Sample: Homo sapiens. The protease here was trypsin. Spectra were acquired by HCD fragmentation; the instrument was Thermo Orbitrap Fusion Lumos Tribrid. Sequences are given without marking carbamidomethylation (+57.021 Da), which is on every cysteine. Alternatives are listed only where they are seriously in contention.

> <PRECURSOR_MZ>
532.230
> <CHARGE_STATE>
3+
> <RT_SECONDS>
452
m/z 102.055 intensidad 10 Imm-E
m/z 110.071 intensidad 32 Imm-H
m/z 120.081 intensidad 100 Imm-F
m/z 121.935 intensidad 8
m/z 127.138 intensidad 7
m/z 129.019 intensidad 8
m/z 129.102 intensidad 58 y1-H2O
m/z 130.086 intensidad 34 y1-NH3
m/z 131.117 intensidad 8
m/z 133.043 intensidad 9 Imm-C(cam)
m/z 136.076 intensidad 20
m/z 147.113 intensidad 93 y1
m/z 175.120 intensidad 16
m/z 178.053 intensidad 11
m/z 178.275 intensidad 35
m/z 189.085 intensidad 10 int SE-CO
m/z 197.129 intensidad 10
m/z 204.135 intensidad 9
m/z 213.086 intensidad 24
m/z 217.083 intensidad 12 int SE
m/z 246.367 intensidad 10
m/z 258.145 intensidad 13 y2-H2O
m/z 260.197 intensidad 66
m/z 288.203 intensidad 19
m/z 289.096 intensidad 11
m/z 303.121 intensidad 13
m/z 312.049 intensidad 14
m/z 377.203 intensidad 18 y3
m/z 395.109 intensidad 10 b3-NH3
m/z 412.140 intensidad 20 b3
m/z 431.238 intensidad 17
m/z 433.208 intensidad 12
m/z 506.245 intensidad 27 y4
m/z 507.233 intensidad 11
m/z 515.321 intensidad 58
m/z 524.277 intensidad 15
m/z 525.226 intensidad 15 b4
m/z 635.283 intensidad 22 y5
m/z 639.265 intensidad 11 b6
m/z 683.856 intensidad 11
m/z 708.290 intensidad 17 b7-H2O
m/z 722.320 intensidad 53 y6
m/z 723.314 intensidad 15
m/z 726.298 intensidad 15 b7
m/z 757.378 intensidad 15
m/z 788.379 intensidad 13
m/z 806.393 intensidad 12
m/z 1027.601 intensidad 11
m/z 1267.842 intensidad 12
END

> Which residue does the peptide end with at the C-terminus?
K = lysine.

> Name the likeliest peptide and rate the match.
NCHIGGSFSEETEK (prob. 99%)

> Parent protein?
Lysyl oxidase homolog 2 (LOXL2, Q9Y4K0), residues 745 to 758.

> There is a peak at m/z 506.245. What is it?
The ion observed at m/z 506.245 is y4. It represents the last 4 residues (ETEK), charge 1+.

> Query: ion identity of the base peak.
m/z 120.081, ion Imm-F, the immonium ion of phenylalanine.

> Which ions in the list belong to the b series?
b3, b4, b6 and b7.